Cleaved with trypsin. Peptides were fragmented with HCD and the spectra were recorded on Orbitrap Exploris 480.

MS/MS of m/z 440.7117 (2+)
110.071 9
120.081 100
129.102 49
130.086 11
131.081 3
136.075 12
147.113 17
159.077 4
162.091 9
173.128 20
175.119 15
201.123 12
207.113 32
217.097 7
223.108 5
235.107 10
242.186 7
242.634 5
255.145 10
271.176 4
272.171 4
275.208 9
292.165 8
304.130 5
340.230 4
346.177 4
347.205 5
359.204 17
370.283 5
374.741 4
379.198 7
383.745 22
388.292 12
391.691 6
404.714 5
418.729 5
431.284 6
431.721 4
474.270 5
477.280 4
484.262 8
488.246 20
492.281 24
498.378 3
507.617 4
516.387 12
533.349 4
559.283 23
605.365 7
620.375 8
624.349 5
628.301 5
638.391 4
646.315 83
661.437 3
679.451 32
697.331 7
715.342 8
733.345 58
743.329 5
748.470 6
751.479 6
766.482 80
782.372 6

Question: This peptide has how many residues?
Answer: Length: 8 residues.

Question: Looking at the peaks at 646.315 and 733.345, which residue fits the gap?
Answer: The match is serine (S): gap 87.030, residue mass 87.032.

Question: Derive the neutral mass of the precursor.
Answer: 879.409 Da, found by subtracting 1.00728 from the m/z and multiplying the difference by 2.

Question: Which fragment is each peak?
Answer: 175.119 y_1; 272.171 y_2; 359.204 y_3; 488.246 y_4; 559.283 y_5; 646.315 y_6; 733.345 y_7; 235.107 b_2; 255.145 y_2-NH3; 628.301 y_6-H2O; 715.342 y_7-H2O; 217.097 b_2-H2O; 304.130 b_3-H2O; 207.113 a_2; 131.081 int. SA-CO; 159.077 int. SA; 120.081 immonium F

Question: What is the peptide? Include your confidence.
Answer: {"FSSAESPR": "99%"}

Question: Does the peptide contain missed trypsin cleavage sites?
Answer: It has none.

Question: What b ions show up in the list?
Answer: b2.

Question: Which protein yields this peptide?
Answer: Transcription antitermination protein NusB (nusB, B2UNF0), residues 271 to 278.

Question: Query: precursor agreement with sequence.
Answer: We calculate m/z 440.7116, so the error is +0.2 ppm.